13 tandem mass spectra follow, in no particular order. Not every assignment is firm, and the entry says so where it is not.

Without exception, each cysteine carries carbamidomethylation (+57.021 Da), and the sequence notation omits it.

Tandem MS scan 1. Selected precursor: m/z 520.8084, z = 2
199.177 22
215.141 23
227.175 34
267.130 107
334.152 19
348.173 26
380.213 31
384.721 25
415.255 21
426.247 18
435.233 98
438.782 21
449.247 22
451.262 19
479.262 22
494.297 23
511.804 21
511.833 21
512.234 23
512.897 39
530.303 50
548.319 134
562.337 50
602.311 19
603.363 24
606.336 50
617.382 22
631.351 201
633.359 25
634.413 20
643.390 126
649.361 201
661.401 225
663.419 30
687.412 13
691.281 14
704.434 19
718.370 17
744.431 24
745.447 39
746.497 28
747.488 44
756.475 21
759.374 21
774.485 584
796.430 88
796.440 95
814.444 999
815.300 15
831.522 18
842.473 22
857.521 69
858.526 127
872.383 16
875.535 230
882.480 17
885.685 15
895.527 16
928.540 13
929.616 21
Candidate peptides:
1. LIPHTVLTF - 98%
What each peak is: a2+ at 199.177; b2+ at 227.175; y2+ at 267.130; y3+ at 380.213; TVLT internal at 415.255; PHTV internal at 435.233; IPHT internal at 449.247; HTVL internal at 451.262; precursor-H2O++ at 511.804; PHTVL internal at 548.319; b5+ at 562.337; b6-H2O+ at 643.390; PHTVLT internal at 649.361; b6+ at 661.401; b7-H2O+ at 756.475; b7+ at 774.485; y7-H2O+ at 796.430; y7+ at 814.444; b8-H2O+ at 857.521; b8+ at 875.535

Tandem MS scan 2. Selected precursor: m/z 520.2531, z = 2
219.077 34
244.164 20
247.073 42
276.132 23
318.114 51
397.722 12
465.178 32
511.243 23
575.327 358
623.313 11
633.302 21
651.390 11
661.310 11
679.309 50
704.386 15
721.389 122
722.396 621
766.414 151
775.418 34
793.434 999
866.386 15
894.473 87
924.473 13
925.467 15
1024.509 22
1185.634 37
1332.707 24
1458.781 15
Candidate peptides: no reliable match

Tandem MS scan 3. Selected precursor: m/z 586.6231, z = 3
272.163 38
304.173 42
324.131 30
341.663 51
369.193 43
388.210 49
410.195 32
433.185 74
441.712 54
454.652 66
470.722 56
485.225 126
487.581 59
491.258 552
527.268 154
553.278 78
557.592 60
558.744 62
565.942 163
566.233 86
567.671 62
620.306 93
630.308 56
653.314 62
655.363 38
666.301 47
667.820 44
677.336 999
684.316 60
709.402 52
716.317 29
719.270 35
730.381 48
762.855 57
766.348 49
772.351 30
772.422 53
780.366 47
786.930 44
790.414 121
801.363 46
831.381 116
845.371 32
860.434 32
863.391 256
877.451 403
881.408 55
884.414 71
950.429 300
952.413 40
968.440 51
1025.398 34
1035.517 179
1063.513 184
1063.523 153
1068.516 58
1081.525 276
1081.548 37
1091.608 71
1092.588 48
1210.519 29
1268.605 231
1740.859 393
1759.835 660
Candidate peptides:
1. GEHNQTK[hydroxyisobutyryl]SLWTQSR - 40%
What each peak is: b3+ at 324.131; y4+ at 491.258; b5+ at 566.233; y5+ at 677.336; y6+ at 790.414; y7-NH3+ at 860.434; b7-H2O+ at 863.391; y7+ at 877.451; b7+ at 881.408; b8-H2O+ at 950.429; b8+ at 968.440; b9-H2O+ at 1063.513; b9+ at 1081.525

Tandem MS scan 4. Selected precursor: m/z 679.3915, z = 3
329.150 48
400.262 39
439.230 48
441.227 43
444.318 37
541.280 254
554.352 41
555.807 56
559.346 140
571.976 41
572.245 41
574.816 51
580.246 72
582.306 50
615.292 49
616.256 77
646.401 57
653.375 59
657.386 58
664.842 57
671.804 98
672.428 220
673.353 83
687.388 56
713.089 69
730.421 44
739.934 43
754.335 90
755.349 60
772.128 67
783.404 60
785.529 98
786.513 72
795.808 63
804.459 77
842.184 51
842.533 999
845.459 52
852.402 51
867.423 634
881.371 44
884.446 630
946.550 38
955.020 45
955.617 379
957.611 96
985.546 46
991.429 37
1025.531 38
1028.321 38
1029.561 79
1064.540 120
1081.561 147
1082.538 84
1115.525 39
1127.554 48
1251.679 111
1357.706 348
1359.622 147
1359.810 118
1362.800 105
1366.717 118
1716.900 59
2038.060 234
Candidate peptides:
1. HISTDEALK[hydroxyisobutyryl]LGILDVVVK - 90%
What each peak is: b4+ at 439.230; y4+ at 444.318; b9++ at 541.280; y5+ at 559.346; y6+ at 672.428; b13-H2O++ at 730.421; b7+ at 754.335; y8+ at 842.533; b8+ at 867.423; y9+ at 955.617; b9+ at 1081.561

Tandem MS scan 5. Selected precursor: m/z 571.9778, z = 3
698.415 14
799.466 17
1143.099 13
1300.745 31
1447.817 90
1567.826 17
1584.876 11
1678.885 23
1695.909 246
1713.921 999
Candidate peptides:
1. EHFSTVK[hydroxyisobutyryl]THLTSLK - 35%
What each peak is: y6+ at 698.415; y7+ at 799.466; y11+ at 1300.745; y12+ at 1447.817; b13+ at 1567.826; y13+ at 1584.876; precursor+ at 1713.921

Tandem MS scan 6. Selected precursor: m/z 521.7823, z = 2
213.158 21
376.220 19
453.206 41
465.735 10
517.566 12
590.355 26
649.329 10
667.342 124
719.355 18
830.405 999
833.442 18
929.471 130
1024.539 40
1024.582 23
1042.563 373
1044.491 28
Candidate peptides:
1. LVYK[hydroxyisobutyryl]YDR - 90%
What each peak is: b2+ at 213.158; b3+ at 376.220; y3+ at 453.206; b4+ at 590.355; y4-H2O+ at 649.329; y4+ at 667.342; y5+ at 830.405; y6+ at 929.471

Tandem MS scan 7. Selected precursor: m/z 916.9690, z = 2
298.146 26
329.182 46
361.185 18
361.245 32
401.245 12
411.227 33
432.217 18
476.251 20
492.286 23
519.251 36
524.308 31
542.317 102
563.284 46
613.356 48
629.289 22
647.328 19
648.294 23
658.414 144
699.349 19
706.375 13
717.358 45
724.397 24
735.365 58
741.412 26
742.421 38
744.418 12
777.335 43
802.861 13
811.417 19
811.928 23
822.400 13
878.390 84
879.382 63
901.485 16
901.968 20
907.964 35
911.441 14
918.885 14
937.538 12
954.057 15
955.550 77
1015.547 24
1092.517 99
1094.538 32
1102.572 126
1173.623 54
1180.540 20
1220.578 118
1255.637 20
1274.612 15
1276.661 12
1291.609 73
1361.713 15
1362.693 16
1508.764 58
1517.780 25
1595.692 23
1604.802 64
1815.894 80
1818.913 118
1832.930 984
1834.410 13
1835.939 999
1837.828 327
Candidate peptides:
1. VESLIAQK[hydroxyisobutyryl]TEESADAR - 90%
What each peak is: y3+ at 361.185; b4-H2O+ at 411.227; y4+ at 432.217; y5+ at 519.251; b5-H2O+ at 524.308; b5+ at 542.317; b6+ at 613.356; y6+ at 648.294; b7-NH3+ at 724.397; b7+ at 741.412; y7+ at 777.335; y8+ at 878.390; precursor-H2O++ at 907.964; b8-H2O+ at 937.538; b8+ at 955.550; y9+ at 1092.517; y10+ at 1220.578; y11+ at 1291.609; y13+ at 1517.780; y14+ at 1604.802; precursor+ at 1832.930

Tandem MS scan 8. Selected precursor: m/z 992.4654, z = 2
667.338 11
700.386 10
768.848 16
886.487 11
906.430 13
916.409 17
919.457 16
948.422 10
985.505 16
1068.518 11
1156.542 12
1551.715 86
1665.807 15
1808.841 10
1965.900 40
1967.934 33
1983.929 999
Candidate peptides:
1. GFDLPEQEQCLK[hydroxyisobutyryl]DYR - 40%
What each peak is: y4+ at 667.338; b8+ at 916.409; y7+ at 1068.518; y11+ at 1551.715

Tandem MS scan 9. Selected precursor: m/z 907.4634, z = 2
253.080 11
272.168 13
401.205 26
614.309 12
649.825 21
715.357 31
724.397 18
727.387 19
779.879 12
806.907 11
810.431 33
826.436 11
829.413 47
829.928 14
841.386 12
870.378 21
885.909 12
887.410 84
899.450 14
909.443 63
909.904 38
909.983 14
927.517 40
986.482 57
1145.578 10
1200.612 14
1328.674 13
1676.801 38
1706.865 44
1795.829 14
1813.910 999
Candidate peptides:
1. GVK[Lactyl]EGATLVCGGNQVPR - 90%
What each peak is: y2+ at 272.168; b6+ at 614.309; b7+ at 715.357; y7+ at 727.387; b8-H2O+ at 810.431; y15++ at 829.413; y8-NH3+ at 870.378; y8+ at 887.410; b9+ at 927.517; y9+ at 986.482; y11+ at 1200.612; y13+ at 1328.674; precursor+ at 1813.910

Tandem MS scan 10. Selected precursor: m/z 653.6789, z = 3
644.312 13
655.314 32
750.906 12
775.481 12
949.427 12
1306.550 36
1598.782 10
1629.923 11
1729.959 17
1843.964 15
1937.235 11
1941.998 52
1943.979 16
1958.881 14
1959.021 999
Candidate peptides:
1. NDTKEDVFVHQTAIK[hydroxyisobutyryl]K - 30%
2. NDTKEDVFVHQTAIKK[hydroxyisobutyryl] - 10%
The peaks do not settle the modification site.
What each peak is, assuming the first: y12++ at 750.906; b8+ at 949.427; b14+ at 1598.782; y14+ at 1729.959; precursor+ at 1959.021

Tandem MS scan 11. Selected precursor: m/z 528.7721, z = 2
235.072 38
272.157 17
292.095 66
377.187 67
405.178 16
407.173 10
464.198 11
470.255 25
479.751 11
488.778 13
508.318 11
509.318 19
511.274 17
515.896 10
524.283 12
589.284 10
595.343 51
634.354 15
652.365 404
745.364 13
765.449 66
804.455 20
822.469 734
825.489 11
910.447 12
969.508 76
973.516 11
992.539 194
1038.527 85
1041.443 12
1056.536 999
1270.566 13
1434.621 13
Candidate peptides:
1. SM[Oxidation]GLGSK[hydroxyisobutyryl]FK - 90%
What each peak is: b2+ at 235.072; b3+ at 292.095; a4+ at 377.187; b4+ at 405.178; y4+ at 595.343; y5-H2O+ at 634.354; y5+ at 652.365; y6+ at 765.449; y7-H2O+ at 804.455; y7+ at 822.469; y8+ at 969.508; precursor+ at 1056.536

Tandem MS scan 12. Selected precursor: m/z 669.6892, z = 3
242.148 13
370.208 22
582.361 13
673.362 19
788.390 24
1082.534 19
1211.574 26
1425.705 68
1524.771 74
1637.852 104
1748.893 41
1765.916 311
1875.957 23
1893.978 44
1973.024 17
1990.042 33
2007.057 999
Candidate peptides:
1. IQQLVK[hydroxyisobutyryl]EFFN[Deamidated]GKEPSR - 40%
What each peak is: b2+ at 242.148; b3+ at 370.208; b5+ at 582.361; y6+ at 673.362; y7+ at 788.390; y9+ at 1082.534; y10+ at 1211.574; y11+ at 1425.705; y12+ at 1524.771; y13+ at 1637.852; y14-NH3+ at 1748.893; y14+ at 1765.916; y15-H2O+ at 1875.957; y15+ at 1893.978; precursor+ at 2007.057

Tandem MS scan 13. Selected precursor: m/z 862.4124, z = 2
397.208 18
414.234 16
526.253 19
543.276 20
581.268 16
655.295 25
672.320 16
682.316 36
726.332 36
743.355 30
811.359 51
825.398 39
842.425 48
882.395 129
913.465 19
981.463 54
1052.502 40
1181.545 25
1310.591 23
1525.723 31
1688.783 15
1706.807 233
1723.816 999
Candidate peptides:
1. QAK[hydroxyisobutyryl]EEAVAETDQYR - 90%
What each peak is: b3-NH3+ at 397.208; b3+ at 414.234; b4-NH3+ at 526.253; b4+ at 543.276; y4+ at 581.268; b5-NH3+ at 655.295; b5+ at 672.320; y5+ at 682.316; b6-NH3+ at 726.332; b6+ at 743.355; y6+ at 811.359; b7-NH3+ at 825.398; b7+ at 842.425; y7+ at 882.395; b8+ at 913.465; y8+ at 981.463; y9+ at 1052.502; y10+ at 1181.545; y11+ at 1310.591; precursor+ at 1723.816

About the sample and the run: The material is from Mus musculus. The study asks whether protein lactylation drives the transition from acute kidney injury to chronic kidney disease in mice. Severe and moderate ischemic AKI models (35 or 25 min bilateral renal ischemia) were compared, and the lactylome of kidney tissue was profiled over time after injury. The proteins underwent trypsin digestion. Run on timsTOF Pro. Charge deconvolution was applied to those fragments whose charge was readable.